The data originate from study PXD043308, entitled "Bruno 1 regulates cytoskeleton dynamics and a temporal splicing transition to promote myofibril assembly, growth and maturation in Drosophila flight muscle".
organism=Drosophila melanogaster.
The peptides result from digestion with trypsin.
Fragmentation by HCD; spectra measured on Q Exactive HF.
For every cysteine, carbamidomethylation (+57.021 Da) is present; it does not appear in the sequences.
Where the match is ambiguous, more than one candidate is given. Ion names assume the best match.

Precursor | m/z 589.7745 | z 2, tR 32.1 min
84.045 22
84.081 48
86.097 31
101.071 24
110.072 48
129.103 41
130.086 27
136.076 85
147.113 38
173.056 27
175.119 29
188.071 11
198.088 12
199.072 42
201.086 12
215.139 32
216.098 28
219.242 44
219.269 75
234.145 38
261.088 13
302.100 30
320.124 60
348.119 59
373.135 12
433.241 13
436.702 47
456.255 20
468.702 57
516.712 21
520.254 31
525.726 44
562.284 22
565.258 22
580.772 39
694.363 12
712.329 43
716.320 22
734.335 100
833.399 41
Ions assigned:
mz,ion
84.045,imm(E-H2O)
86.097,imm(L/I)
110.072,imm(H)
175.119,y1
215.139,a2
565.258,y5
580.772,prec-H2O^2+
712.329,y6
Peptide candidates: {"ELSHFSESSR": 0.80}